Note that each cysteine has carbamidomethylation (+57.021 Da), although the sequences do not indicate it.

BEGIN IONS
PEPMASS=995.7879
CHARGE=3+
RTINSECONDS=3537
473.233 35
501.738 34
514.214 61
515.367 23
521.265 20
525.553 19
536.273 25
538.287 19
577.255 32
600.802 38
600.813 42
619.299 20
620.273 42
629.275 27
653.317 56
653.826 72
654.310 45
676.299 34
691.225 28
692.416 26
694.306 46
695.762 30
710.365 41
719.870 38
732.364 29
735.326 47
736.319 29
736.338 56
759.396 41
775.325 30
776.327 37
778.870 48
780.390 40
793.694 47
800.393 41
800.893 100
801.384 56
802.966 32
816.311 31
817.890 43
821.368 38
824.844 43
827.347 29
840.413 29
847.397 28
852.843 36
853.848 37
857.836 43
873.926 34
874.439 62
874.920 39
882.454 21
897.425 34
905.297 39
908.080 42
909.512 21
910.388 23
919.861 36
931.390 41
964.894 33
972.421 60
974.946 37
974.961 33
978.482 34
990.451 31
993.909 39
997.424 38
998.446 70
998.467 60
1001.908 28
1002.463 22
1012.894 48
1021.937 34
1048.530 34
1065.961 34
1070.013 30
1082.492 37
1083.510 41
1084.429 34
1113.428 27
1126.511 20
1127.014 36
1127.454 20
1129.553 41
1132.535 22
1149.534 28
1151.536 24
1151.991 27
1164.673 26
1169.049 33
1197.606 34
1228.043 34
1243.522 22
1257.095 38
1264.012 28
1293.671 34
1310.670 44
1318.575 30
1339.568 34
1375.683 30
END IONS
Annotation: none
What it could be: no confident match
Measured neutral mass: 2984.342 Da

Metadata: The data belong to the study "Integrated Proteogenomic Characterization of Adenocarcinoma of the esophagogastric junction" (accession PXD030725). Organism(s): Homo sapiens. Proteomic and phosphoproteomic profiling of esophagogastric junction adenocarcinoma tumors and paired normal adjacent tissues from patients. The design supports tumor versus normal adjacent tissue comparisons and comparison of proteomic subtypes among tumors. Sample details: material: esophagogastric junction tissue. Protein digestion was performed with trypsin. What were the spectra measured on? autoflex.